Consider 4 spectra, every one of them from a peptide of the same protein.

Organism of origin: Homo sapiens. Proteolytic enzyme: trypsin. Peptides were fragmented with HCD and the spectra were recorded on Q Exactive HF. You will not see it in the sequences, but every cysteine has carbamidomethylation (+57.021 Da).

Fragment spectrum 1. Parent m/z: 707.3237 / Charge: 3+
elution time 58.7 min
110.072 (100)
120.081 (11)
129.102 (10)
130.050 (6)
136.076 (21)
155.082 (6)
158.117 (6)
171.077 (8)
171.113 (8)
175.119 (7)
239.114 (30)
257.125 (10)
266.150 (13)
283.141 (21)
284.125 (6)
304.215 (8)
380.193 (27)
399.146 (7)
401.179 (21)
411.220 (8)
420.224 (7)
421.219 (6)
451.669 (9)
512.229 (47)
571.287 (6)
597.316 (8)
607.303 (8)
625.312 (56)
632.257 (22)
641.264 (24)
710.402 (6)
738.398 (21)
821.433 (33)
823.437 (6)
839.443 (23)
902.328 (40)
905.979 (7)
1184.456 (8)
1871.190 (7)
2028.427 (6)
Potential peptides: {"HTCILITPPANPCEDGSHT": "near certain"}
Fragment matches:
  110.07 H immonium
  625.31 b5
  512.23 b4
  902.33 y8
  821.43 b7-H2O
  239.11 b2
  380.19 internal-PPAN
  641.26 y12++
  839.44 b7
  632.26 y12-H2O++
  738.40 b6
  283.14 internal-PAN
  401.18 y4
  266.15 internal-PPA
  257.13 y2
  451.67 y8++
  1184.46 y11
  411.22 b7-H2O++
  597.32 a5
  607.30 b5-H2O
  420.22 b7++
  399.15 b3
  710.40 a6

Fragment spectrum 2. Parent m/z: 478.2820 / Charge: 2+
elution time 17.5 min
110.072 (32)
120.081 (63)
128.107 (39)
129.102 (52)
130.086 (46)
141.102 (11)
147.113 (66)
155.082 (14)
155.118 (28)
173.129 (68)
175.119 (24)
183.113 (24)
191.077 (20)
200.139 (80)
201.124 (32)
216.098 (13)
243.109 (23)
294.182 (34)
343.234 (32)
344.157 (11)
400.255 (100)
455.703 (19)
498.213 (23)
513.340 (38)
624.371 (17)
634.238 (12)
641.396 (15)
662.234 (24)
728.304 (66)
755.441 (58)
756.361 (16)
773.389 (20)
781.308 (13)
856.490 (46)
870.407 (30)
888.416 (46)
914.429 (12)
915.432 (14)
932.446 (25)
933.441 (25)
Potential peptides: {"VTNQIGPVK": "near certain"}
Fragment matches:
  400.26 y4
  173.13 a2
  147.11 y1
  755.44 y7
  129.10 y1-H2O
  130.09 y1-NH3
  856.49 y8
  513.34 y5
  343.23 y3
  201.12 b2
  183.11 b2-H2O
  243.11 internal-NQ
  624.37 y6-NH3
  641.40 y6
  155.08 internal-GP
  216.10 internal-TN
  344.16 internal-TNQ

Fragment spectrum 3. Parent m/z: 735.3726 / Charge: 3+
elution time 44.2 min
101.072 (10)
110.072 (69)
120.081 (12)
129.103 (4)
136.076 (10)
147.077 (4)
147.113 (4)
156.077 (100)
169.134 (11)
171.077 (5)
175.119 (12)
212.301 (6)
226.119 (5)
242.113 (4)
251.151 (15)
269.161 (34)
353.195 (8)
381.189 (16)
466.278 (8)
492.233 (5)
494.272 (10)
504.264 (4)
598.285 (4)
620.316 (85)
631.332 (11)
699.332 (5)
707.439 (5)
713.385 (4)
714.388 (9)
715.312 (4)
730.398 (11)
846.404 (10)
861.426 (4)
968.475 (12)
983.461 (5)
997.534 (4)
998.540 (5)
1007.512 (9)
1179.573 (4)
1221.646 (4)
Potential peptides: {"VSGHLHVGHTPVHFTDVDLH": "near certain"}
Fragment matches:
  156.08 y1
  110.07 H immonium
  269.16 y2
  381.19 b4
  251.15 y2-H2O
  120.08 F immonium
  968.48 b18++
  631.33 b6
  730.40 b7
  494.27 b5
  846.40 y7
  1007.51 b10-H2O
  466.28 a5
  353.20 a4
  492.23 y8++
  983.46 y8
  699.33 y6
  226.12 b3-H2O
  1179.57 y10
  861.43 b16++
  598.29 y5
  1221.65 b12
  504.26 b10-H2O++

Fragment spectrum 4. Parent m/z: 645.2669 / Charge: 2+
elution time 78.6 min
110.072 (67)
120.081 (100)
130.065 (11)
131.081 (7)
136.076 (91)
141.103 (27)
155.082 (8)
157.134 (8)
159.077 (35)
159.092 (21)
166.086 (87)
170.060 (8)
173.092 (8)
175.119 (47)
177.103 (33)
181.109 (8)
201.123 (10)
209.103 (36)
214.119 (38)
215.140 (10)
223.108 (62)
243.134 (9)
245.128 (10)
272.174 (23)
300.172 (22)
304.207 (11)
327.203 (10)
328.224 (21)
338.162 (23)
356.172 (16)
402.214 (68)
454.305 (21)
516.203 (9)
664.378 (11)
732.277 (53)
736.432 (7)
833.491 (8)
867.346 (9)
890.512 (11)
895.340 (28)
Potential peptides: {"HAFCTDYATGF": "near certain"}
Fragment matches:
  120.08 F immonium
  136.08 Y immonium
  166.09 y1
  110.07 H immonium
  223.11 y2
  732.28 b6
  209.10 b2
  159.08 internal-TG
  895.34 b7
  338.16 b3-H2O
  356.17 b3
  516.20 b4
  867.35 a7
  181.11 a2
  173.09 internal-AT
  155.08 internal-AT-H2O
  131.08 internal-TG-CO

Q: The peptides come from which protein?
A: Nidogen-2 (NID2, Q14112).

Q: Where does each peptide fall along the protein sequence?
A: HAFCTDYATGF (498-508), VSGHLHVGHTPVHFTDVDLH (536-555), VTNQIGPVK (744-752), HTCILITPPANPCEDGSHT (840-858).

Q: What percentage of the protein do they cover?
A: The peptides include 59 of the 1375 residues of the protein (4%).